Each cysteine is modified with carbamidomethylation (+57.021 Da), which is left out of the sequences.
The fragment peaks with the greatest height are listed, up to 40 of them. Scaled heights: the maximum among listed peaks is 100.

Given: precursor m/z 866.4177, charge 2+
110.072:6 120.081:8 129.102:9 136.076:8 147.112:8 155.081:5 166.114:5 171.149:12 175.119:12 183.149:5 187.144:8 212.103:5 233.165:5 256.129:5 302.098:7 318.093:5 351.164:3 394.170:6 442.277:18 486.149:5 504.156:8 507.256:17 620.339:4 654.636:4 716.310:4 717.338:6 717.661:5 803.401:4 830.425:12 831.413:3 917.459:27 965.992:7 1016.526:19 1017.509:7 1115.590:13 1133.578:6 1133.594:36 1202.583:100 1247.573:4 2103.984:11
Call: SDDGELVVSPSDEAALK
Chance of being right: 90%
Alternatives: none
PTMs: none
Theoretical neutral mass: 1730.8210 Da
Precursor error: -0.1 ppm
Cleavages seen: 7 of 16
Observed mass: 1730.821 Da
Order not fixed by the main ion series: S1-D3, G4-E5, P10-L16
Annotation:
y1-H2O	129.102
y1	147.112
int(DGE)	302.098
b3	318.093
b5-H2O	486.149
b5	504.156
b7	716.310
y8	830.425
y9	917.459
y10	1016.526
y11	1115.590

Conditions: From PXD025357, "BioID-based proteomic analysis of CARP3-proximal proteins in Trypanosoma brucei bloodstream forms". The origin of the sample is Trypanosoma brucei. Sample conditions: material: cells; time: bloodstream form. The proteins had been digested by trypsin. MS/MS acquired on Q Exactive. Fragment peaks have been charge-reduced to 1+ wherever their charge could be determined.